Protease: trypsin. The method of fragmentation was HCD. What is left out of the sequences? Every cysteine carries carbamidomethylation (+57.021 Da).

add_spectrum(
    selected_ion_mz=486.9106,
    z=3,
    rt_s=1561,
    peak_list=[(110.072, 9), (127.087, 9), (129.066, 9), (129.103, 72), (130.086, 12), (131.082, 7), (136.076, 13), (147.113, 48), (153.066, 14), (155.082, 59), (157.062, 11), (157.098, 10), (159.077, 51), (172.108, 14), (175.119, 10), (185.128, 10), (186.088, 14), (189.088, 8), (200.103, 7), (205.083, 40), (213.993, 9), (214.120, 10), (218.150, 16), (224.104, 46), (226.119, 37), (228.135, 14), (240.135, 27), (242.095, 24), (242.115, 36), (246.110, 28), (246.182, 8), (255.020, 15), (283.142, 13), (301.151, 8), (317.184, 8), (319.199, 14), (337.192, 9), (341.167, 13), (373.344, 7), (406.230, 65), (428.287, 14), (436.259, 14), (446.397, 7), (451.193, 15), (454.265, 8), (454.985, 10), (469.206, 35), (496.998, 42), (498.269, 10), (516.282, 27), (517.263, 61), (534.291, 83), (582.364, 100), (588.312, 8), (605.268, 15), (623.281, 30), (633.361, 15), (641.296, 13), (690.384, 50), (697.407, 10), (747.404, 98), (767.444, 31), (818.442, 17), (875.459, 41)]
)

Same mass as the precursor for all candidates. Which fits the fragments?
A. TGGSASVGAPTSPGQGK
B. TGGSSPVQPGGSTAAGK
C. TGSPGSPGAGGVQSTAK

Candidate C: TGSPGSPGAGGVQSTAK. Compare the matched b and y ions: 2 for A, 3 for B and 14 for C.

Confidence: 99%
Fragment matches: 127.087 (internal PG-CO), 129.066 (internal GA), 129.103 (y1-H2O), 130.086 (y1-NH3), 131.082 (a2), 147.113 (y1), 155.082 (internal PG), 157.098 (internal GV), 159.077 (b2), 186.088 (internal GAG), 189.088 (internal ST), 214.120 (internal GGV), 218.150 (y2), 224.104 (internal GSP-H2O), 226.119 (internal PGA), 228.135 (internal VQ), 242.115 (internal GSP), 246.110 (b3), 283.142 (internal PGAG), 317.184 (y6++), 319.199 (y3), 406.230 (y4), 469.206 (b6-H2O), 516.282 (y5-H2O), 517.263 (y5-NH3), 534.291 (y5), 623.281 (b8-H2O), 633.361 (y6), 641.296 (b8), 690.384 (y7), 747.404 (y8), 818.442 (y9), 875.459 (y10)